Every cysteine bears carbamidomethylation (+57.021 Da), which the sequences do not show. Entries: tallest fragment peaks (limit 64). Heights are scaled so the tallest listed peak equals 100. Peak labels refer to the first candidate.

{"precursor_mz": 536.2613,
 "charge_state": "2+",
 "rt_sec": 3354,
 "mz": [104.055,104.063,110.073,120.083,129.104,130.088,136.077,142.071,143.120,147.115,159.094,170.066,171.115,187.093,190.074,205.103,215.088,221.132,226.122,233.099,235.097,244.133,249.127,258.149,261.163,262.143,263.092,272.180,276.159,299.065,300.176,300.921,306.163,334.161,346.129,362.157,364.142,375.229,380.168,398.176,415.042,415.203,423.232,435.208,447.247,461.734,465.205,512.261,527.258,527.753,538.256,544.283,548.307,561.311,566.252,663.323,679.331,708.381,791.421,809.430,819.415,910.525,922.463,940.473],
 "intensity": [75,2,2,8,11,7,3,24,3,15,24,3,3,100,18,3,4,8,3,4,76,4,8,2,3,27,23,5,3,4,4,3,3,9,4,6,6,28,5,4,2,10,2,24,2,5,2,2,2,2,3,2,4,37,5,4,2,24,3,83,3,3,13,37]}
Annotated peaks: 147.12: y1 +K, 262.14: y2 +D, 375.23: y3 +L, 561.31: y4 +W, 708.38: y5 +F, 809.43: y6 +T, 940.47: y7 +M, 263.09: b2 +MM, 364.14: b3 +T, 129.10: y1-H2O, 130.09: y1-NH3, 244.13: y2-H2O, 544.28: y4-NH3, 791.42: y6-H2O, 922.46: y7-H2O, 461.73: y7-H2O++, 346.13: b3-H2O, 235.10: a2, 527.26: prec-H2O++, 527.75: prec-NH3++, 205.10: internal-MT-CO, 215.09: internal-MT-H2O, 221.13: internal-TF-CO, 233.10: internal-MT, 249.13: internal-TF, 272.18: internal-WL-CO, 300.18: internal-WL, 306.16: internal-FW-CO, 334.16: internal-FW, 362.16: internal-MTF-H2O, 380.17: internal-MTF, 415.20: internal-WLD, 435.21: internal-TFW, 447.25: internal-FWL, 566.25: internal-MTFW, 104.06: imm(M), 120.08: imm(F), 159.09: imm(W)
Best match: MMTFWLDK, firm, 99%
Mass error: +14.1 ppm; Cleavages seen: 7 of 7; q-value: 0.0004; Order not shown by the fragments: none

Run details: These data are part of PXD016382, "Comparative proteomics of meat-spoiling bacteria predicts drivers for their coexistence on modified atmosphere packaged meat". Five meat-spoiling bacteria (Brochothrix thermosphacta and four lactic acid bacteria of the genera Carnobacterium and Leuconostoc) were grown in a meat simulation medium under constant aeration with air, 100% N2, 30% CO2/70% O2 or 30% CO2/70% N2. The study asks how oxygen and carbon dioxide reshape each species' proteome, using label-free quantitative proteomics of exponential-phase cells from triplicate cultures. Digestion: trypsin. Instrument: Q Exactive HF-X (fragmentation by HCD).